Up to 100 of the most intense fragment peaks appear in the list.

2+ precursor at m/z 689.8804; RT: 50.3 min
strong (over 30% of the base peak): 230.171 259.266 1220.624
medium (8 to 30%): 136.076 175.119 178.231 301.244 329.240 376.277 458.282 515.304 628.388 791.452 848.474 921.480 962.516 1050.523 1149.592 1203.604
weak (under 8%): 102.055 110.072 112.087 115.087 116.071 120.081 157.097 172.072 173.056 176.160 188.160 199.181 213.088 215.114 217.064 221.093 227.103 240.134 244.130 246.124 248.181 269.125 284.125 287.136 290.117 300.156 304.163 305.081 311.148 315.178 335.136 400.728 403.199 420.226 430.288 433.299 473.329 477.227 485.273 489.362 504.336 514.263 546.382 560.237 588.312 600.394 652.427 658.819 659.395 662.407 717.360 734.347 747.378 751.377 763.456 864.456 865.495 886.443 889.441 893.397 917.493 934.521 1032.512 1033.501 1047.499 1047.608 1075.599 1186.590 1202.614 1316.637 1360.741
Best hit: (+229.16)-VEGIYGNIER [99%]
Error: +0.5 ppm; Intensity explained: 47%; Organism: Bacillus subtilis; Neutral mass: 1377.746 Da; Order taken from the database: none
Peak labels:
ion	m/z
imm. E	102.055
imm. R-NH3	112.087
imm. Y	136.076
y1	175.119
tag ion	230.171
y2-NH3	287.136
EGI internal	300.156
a1	301.244
y2	304.163
b1	329.240
YGN internal	335.136
a2	430.288
b2	458.282
y4-NH3	514.263
b3	515.304
y5	588.312
a4	600.394
b4	628.388
y6-NH3	734.347
y6	751.377
a5	763.456
b5	791.452
b6	848.474
y7	864.456
y8	921.480
a7	934.521
b7	962.516
y9-H2O	1032.512
y9-NH3	1033.501
a8	1047.608
y9	1050.523
b8	1075.599

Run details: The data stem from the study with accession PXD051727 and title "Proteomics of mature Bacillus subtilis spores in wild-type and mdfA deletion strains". Organism: Bacillus subtilis PY79. Peptides were generated by digestion with trypsin. Tandem mass spectra were obtained on Orbitrap Fusion.